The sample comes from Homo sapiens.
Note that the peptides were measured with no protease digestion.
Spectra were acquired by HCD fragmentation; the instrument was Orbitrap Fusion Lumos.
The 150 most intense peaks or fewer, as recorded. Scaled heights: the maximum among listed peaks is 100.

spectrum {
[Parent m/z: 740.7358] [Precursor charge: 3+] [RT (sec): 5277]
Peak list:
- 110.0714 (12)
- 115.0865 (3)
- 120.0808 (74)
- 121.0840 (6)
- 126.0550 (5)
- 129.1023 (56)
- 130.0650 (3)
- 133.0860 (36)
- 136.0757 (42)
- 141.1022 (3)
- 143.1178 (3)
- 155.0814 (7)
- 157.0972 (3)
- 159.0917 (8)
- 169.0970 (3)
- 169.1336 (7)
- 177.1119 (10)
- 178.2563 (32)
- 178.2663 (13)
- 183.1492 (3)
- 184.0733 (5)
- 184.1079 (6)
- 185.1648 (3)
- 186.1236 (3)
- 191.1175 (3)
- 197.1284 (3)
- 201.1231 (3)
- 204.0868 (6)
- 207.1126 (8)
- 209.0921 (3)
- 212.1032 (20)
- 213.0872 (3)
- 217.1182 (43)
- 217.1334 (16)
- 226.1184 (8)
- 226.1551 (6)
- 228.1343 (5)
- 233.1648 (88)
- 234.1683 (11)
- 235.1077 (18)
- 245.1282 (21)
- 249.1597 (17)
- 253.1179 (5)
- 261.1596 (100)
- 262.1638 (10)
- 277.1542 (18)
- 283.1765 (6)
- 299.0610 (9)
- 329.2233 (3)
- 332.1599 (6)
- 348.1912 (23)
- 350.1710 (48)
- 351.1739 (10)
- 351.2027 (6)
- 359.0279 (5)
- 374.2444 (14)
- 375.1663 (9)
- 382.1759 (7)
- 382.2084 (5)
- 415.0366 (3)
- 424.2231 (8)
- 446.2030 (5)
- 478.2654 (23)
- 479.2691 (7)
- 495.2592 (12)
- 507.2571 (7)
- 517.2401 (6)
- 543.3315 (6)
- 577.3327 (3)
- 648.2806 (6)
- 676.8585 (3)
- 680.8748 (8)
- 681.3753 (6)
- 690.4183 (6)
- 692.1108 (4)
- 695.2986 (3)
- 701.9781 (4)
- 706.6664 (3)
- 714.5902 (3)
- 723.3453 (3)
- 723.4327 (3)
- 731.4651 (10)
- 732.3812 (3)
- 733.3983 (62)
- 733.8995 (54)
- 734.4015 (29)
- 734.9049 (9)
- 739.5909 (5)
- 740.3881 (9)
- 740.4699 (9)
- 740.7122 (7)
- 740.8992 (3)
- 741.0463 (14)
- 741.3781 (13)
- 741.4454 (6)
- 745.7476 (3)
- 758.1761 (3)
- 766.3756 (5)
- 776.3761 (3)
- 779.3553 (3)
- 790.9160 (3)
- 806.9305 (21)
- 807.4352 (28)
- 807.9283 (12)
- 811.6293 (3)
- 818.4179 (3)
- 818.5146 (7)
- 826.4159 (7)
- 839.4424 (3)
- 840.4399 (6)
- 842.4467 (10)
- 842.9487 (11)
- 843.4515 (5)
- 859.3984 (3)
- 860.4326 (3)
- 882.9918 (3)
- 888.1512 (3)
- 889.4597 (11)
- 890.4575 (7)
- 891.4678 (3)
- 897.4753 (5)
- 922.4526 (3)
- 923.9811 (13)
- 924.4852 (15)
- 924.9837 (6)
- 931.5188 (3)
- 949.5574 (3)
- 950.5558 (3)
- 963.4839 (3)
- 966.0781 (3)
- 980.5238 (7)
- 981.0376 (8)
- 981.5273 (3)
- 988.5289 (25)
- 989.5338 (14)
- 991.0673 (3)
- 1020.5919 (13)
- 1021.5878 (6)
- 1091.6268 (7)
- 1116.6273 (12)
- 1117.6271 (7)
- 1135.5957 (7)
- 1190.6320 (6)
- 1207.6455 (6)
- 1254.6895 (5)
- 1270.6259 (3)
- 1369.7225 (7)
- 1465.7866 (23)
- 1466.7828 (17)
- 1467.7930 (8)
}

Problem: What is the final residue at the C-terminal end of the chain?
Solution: S (serine).

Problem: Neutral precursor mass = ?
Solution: The value is 2219.186 Da, the product of (m/z − 1.00728) and 3.

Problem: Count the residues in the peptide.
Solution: 19 amino acid residues.

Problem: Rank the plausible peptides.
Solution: IFIYAFPNYAAMKLVKPFS
Confidence in the match: 99%
Alternatives: n/a

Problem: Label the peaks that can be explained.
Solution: {"120.0808": "Imm-F", "121.0840": "Imm-F isotope", "136.0757": "Imm-Y", "184.1079": "PN-CO internal", "212.1032": "PN internal", "217.1334": "FP-CO internal", "226.1551": "KP internal", "233.1648": "a2", "234.1683": "a2 isotope", "235.1077": "y2-H2O", "245.1282": "FP internal", "249.1597": "IY-CO internal", "253.1179": "y2", "261.1596": "b2", "262.1638": "b2 isotope", "277.1542": "IY internal", "332.1599": "y3-H2O", "348.1912": "IYA internal", "350.1710": "y3", "351.1739": "y3 isotope", "374.2444": "b3", "375.1663": "PNY internal", "382.1759": "YAF internal", "424.2231": "FIY internal", "446.2030": "PNYA internal", "478.2654": "y4", "479.2691": "y4 isotope", "495.2592": "FIYA internal", "517.2401": "PNYAA internal", "577.3327": "y5", "648.2806": "PNYAAM internal", "690.4183": "y6", "733.3983": "y13++", "733.8995": "y13++ isotope", "734.4015": "y13++ 2nd isotope", "734.9049": "y13++ 3rd isotope", "806.9305": "y14++", "807.4352": "y14++ isotope", "818.5146": "y7", "842.4467": "y15++", "842.9487": "y15++ isotope", "843.4515": "y15++ 2nd isotope", "923.9811": "y16++", "924.4852": "y16++ isotope", "924.9837": "y16++ 2nd isotope", "949.5574": "y8", "950.5558": "y8 isotope", "980.5238": "y17++", "1020.5919": "y9", "1021.5878": "y9 isotope", "1091.6268": "y10", "1254.6895": "y11", "1465.7866": "y13", "1466.7828": "y13 isotope", "1467.7930": "y13 2nd isotope"}

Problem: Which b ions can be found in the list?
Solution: b2 and b3.

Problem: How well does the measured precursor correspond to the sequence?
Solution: By calculation the m/z is 740.7357, which means an error of +0.1 ppm.

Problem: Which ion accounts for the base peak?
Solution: The ion observed at m/z 261.1596 is b2. It represents the first 2 residues (IF), charge 1+.